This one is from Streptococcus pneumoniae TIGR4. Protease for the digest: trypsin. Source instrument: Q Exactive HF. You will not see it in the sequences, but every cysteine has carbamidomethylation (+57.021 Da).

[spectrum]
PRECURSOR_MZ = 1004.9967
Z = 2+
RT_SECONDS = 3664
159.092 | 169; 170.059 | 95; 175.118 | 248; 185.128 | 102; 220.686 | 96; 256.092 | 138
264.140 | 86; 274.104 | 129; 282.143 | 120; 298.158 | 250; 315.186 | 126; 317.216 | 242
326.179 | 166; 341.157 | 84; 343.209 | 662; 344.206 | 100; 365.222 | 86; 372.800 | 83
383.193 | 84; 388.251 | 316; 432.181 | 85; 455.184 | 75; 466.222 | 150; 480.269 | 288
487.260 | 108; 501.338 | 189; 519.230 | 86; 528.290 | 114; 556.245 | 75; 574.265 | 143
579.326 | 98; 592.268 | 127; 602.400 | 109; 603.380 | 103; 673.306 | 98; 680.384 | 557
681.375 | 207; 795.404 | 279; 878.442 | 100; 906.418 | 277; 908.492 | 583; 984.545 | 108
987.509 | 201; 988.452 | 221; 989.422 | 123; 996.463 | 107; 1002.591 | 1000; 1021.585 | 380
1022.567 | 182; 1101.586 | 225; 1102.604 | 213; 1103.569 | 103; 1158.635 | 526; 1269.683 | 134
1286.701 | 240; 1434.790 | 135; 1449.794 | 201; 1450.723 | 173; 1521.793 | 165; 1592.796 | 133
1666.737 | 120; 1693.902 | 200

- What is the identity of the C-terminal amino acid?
  Arginine (R).

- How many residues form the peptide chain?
  18 residues in total.

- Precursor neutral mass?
  2007.979 Da; that is (m/z − 1.00728) times 2.

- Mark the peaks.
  {"y3": 343.209, "y8": 908.492, "y6": 680.384, "y10": 1158.635, "y9": 1021.585, "y4": 480.269, "y7": 795.404, "y1": 175.118, "y11": 1286.701, "y3-NH3": 326.179, "b3-H2O": 256.092, "y11-NH3": 1269.683, "b3": 274.104, "precursor-NH3 2+": 996.463, "y5": 579.326}

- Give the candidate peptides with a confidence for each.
  1. GTDASQYQHLLDTVHPAR (confidence 0.99)

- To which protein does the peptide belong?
  PTS system glucose-specific EIICBA component (exp5, P35595), residues 293 to 310.

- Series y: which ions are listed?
  y1, y3, y4, y5, y6, y7, y8, y9, y10 and y11.

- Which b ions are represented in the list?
  b3.